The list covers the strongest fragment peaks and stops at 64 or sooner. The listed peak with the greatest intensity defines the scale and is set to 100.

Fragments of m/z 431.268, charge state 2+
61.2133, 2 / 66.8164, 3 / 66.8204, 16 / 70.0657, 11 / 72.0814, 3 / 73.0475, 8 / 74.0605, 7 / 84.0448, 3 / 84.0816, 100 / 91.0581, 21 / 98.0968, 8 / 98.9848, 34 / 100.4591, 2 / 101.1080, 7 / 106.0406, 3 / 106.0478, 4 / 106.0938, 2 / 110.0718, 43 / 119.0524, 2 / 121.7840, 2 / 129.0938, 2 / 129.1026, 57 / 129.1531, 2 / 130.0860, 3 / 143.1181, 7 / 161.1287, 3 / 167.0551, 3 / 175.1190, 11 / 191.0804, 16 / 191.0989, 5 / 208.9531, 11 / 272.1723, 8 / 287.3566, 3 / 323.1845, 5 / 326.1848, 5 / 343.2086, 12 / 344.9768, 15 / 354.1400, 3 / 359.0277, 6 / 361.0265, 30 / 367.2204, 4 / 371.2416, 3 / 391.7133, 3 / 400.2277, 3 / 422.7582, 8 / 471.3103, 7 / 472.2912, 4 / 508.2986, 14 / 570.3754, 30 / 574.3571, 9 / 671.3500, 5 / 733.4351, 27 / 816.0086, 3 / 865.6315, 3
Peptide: KYVKPAR (confidence 99%)
Chemical formula: C40H68N12O9
Calculated monoisotopic mass: 860.5232 Da
Explained intensity: 35%
Bond coverage: 4 of 6
Protein: Fructose-bisphosphate aldolase (fba1, A0ABY3YWA6)
Position in protein: 255-261
Taxon: Streptomyces rimosus
Precursor neutral mass: 860.521 Da
Order not fixed by the main ion series: V3-K4, P5-A6
Fragment ions: 70.0657 is imm. P, 72.0814 is imm. V, 84.0816 is imm. K-NH3, 101.1080 is a1, 175.1190 is y1, 326.1848 is y3-NH3, 343.2086 is y3, 367.2204 is y6^2, 422.7582 is parent-NH3^2, 570.3754 is y5, 733.4351 is y6

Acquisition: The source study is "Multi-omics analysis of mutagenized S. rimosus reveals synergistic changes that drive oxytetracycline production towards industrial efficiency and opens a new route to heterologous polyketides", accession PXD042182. The sample was sourced from Streptomyces rimosus subsp. rimosus. Recorded for this sample: material: cells. The proteins were cleaved with trypsin. Tandem mass spectra were obtained on Q Exactive HF. Fragment m/z values are singly charged equivalents where a charge could be assigned, and as recorded otherwise.